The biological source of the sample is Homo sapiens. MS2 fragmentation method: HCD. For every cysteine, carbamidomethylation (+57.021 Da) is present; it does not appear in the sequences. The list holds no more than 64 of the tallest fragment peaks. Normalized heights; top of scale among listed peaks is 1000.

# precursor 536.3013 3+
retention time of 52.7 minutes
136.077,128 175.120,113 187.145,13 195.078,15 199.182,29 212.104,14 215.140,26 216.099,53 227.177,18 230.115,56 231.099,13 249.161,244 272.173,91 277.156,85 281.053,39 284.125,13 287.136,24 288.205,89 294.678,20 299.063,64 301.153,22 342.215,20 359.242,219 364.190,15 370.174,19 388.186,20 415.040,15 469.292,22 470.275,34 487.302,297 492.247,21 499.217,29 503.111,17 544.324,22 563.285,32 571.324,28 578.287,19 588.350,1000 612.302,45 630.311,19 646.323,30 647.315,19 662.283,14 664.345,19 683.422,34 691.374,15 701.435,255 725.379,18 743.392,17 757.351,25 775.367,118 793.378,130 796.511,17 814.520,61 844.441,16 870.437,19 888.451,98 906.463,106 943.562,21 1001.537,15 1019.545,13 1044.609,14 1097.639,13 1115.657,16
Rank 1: YLSQATELITQALR
Chance of being right: 0.99
Formula: C71H119N19O23
Share of listed intensity explained: 86%
Bonds covered: 12 of 13
Protein: Sorting nexin-15 (SNX15, Q9NRS6)
Organism: Homo sapiens
Observed mass: 1605.882 Da
Ions assigned:
| m/z | ion |
|---|---|
| 136.077 | imm. Y |
| 175.120 | y1 |
| 187.145 | int IT-CO |
| 199.182 | int LI-CO |
| 212.104 | int TQ-H2O |
| 215.140 | int IT |
| 216.099 | int SQ |
| 227.177 | int LI |
| 230.115 | int TQ |
| 231.099 | int TE |
| 249.161 | a2 |
| 277.156 | b2 |
| 287.136 | int SQA |
| 288.205 | y2 |
| 294.678 | y5(2+) |
| 301.153 | int QAT |
| 342.215 | y3-NH3 |
| 359.242 | y3 |
| 364.190 | b3 |
| 388.186 | int SQAT |
| 469.292 | y4-H2O |
| 470.275 | y4-NH3 |
| 487.302 | y4 |
| 492.247 | b4 |
| 563.285 | b5 |
| 571.324 | y5-NH3 |
| 588.350 | y5 |
| 646.323 | b6-H2O |
| 683.422 | y6-H2O |
| 701.435 | y6 |
| 775.367 | b7-H2O |
| 793.378 | b7 |
| 796.511 | y7-H2O |
| 814.520 | y7 |
| 888.451 | b8-H2O |
| 906.463 | b8 |
| 943.562 | y8 |
| 1001.537 | b9-H2O |
| 1019.545 | b9 |
| 1044.609 | y9 |
| 1097.639 | y10-H2O |
| 1115.657 | y10 |